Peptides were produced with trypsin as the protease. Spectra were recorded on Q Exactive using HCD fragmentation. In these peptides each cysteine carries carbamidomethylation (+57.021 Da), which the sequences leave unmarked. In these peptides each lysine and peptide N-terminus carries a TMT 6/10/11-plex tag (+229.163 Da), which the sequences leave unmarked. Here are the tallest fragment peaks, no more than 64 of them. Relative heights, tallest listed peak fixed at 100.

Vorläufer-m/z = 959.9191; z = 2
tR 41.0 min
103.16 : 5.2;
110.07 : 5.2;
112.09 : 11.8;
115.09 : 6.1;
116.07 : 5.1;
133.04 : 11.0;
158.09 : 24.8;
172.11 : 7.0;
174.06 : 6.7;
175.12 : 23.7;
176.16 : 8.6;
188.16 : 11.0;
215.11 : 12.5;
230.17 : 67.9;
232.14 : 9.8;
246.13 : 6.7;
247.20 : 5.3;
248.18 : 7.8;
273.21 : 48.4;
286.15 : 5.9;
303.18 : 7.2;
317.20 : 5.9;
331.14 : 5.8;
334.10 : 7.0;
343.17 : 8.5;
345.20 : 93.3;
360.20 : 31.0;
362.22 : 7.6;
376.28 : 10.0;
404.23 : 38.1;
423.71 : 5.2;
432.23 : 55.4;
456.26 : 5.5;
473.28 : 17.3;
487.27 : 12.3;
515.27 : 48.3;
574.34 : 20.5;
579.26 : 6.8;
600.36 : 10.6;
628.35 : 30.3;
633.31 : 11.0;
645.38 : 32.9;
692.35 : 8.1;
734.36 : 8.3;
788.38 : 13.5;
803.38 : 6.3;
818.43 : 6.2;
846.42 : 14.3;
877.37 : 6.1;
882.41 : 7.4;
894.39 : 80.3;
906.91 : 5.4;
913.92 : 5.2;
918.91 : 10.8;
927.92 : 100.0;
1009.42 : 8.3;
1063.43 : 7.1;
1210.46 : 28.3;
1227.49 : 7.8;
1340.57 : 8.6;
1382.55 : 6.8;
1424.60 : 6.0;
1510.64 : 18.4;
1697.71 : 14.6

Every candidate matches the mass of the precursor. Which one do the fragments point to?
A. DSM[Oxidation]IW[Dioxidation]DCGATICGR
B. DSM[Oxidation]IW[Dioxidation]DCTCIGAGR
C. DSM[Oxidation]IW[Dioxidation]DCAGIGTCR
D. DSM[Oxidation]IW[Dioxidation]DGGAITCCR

Option: B; peptide: DSM[Oxidation]IW[Dioxidation]DCTCIGAGR. A count of matched b and y ions gives 11 for A, 15 for B, 10 for C and 9 for D.

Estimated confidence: 90%
What each peak is:
927.92 → prec-CH4SO^2
345.20 → b1
894.39 → y8
230.17 → cleaved tag
432.23 → b2
515.27 → b3-CH4SO
404.23 → a2
360.20 → y4
628.35 → b4-CH4SO
1210.46 → y10-NH3
158.09 → y1-NH3
175.12 → y1
1510.64 → y13-CH4SO
473.28 → y5
846.42 → b5-CH4SO
215.11 → y2-NH3
112.09 → imm. R-NH3
133.04 → imm. C(cam)
633.31 → y6
232.14 → y2
1340.57 → y11
343.17 → y4-NH3
1009.42 → y9
734.36 → y7
692.35 → b4
1227.49 → y10
303.18 → y3
334.10 → int(W[Dioxidation]D)
579.26 → b3
877.37 → y8-NH3
286.15 → y3-NH3
317.20 → a1
331.14 → int(CIG)
456.26 → y5-NH3